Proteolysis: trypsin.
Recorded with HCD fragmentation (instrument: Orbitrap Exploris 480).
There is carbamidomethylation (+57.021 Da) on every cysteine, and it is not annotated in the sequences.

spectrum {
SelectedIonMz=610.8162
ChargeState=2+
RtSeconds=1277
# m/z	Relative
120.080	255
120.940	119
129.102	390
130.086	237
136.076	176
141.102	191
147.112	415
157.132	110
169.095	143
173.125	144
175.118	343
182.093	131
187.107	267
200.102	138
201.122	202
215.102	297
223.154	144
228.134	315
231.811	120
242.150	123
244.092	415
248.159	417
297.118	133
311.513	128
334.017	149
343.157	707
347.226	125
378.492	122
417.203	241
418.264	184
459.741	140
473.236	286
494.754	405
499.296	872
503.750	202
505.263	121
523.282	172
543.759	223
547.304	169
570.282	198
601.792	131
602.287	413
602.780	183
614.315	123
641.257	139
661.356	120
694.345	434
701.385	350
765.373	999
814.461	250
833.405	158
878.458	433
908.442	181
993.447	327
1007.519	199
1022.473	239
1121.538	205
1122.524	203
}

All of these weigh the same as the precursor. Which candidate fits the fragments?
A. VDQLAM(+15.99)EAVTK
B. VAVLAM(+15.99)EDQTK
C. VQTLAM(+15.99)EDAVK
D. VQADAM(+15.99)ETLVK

Answer: A

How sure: 99%
Fragment annotation: y1-H2O (129.102); y1-NH3 (130.086); y1 (147.112); a2 (187.107); b2 (215.102); y2 (248.159); b3 (343.157); y3 (347.226); y4 (418.264); y9-H2O++ (494.754); y5 (547.304); prec-H2O++ (601.792); prec-NH3++ (602.287); y6 (694.345); y7 (765.373); y8-CH4SO (814.461); y8 (878.458); y10 (1121.538)